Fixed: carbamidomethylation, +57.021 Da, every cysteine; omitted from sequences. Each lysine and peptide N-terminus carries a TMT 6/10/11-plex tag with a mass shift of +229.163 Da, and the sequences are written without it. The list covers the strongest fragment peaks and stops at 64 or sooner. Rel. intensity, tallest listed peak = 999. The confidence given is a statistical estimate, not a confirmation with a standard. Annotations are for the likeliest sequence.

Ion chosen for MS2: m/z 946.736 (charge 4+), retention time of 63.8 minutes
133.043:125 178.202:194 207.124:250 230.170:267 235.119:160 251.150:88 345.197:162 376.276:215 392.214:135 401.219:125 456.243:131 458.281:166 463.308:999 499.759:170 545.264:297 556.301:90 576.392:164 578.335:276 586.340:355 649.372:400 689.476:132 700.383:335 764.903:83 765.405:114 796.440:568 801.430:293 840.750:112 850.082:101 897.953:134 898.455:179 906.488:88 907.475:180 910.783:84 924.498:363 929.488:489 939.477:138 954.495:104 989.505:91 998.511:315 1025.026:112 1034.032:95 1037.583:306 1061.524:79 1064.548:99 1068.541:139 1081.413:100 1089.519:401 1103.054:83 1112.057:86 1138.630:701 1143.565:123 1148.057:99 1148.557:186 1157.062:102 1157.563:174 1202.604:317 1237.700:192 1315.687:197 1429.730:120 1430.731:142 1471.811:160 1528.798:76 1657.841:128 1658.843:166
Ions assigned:
y2 463.308
y8 1138.630
y5 796.440
b6 929.488
b7 1089.519
y4 649.372
y6 924.498
b3 586.340
b4 700.383
b8 1202.604
y7 1037.583
b5 801.430
y3 578.335
tag ion 230.170
int(PH-CO) 207.124
y1 376.276
b9 1315.687
y9 1237.700
b18-NH3(2+) 1148.557
y6-NH3 907.475
b13(2+) iso1 898.455
b18(2+) iso1 1157.563
b12 iso1 1658.843
b2 458.281
b1 345.197
int(PH) 235.119
y11 1471.811
b10 iso1 1430.731
b17-NH3(2+) 1068.541
b13(2+) 897.953
int(LNVE) 456.243
b12 1657.841
imm C(cam) 133.043
b10 1429.730
b16-NH3(2+) 1025.026
b14(2+) 954.495
b18(2+) 1157.062
b18-H2O(2+) 1148.057
b15-NH3(2+) 989.505
y6-H2O 906.488
int(HL) 251.150
a7 1061.524
b11 1528.798
Candidate peptides:
1) DIQNTQCLLNVEHLSASCPHVTLQFADSK, very high
Modified residues: only the fixed ones; Matched intensity: 78%; Protein match: Staphylococcal nuclease domain-containing protein 1 (Snd1, Q78PY7)

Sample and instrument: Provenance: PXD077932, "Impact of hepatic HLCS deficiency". Source organism: Mus musculus. The enzyme used for digestion was trypsin. Recorded with HCD fragmentation (instrument: Orbitrap Fusion Lumos).